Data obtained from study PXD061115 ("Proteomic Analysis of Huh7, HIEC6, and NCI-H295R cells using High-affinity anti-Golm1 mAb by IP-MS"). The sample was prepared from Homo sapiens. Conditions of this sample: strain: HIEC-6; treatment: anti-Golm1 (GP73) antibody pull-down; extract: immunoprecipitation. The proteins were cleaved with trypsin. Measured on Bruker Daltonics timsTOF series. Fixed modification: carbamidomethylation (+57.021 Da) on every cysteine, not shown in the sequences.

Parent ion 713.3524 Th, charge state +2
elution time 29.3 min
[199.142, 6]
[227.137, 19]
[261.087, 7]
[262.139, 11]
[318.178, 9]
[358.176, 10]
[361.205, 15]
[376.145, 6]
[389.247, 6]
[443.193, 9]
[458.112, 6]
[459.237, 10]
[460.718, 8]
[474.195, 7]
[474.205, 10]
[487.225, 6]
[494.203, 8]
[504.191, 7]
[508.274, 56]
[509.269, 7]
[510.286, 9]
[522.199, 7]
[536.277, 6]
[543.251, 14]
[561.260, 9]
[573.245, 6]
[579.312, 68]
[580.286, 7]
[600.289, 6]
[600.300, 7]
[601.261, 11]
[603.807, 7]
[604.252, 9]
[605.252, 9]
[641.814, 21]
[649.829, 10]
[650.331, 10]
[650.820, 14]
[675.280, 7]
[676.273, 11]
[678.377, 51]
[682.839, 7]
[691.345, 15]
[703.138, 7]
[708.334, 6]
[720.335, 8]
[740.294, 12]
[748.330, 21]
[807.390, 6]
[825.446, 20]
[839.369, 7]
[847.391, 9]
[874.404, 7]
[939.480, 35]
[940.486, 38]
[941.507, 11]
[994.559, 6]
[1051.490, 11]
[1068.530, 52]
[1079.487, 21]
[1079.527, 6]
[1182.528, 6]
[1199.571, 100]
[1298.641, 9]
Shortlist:
1. [Delta:H(2)C(2)]-TVMENFVAFVDK: favoured, 80%
Fragment assignments:
[199.142, 6] (a2)
[227.137, 19] (b2)
[261.087, 7] (ME internal)
[262.139, 11] (y2)
[318.178, 9] (FVA internal)
[358.176, 10] (b3)
[361.205, 15] (y3)
[376.145, 6] (?)
[389.247, 6] (?)
[443.193, 9] (?)
[458.112, 6] (?)
[459.237, 10] (?)
[460.718, 8] (?)
[474.195, 7] (?)
[474.205, 10] (?)
[487.225, 6] (b4)
[494.203, 8] (?)
[504.191, 7] (?)
[508.274, 56] (y4)
[509.269, 7] (?)
[510.286, 9] (?)
[522.199, 7] (MENF internal)
[536.277, 6] (?)
[543.251, 14] (?)
[561.260, 9] (?)
[573.245, 6] (?)
[579.312, 68] (y5)
[580.286, 7] (?)
[600.289, 6] (y10^2+)
[600.300, 7] (?)
[601.261, 11] (b5)
[603.807, 7] (?)
[604.252, 9] (?)
[605.252, 9] (?)
[641.814, 21] (?)
[649.829, 10] (y11^2+)
[650.331, 10] (y11^2+ 13C)
[650.820, 14] (?)
[675.280, 7] (?)
[676.273, 11] (?)
[678.377, 51] (y6)
[682.839, 7] (?)
[691.345, 15] (?)
[703.138, 7] (?)
[708.334, 6] (?)
[720.335, 8] (a6)
[740.294, 12] (?)
[748.330, 21] (b6)
[807.390, 6] (?)
[825.446, 20] (y7)
[839.369, 7] (?)
[847.391, 9] (b7)
[874.404, 7] (?)
[939.480, 35] (y8)
[940.486, 38] (y8 13C)
[941.507, 11] (?)
[994.559, 6] (?)
[1051.490, 11] (y9-NH3)
[1068.530, 52] (y9)
[1079.487, 21] (?)
[1079.527, 6] (?)
[1182.528, 6] (?)
[1199.571, 100] (y10)
[1298.641, 9] (y11)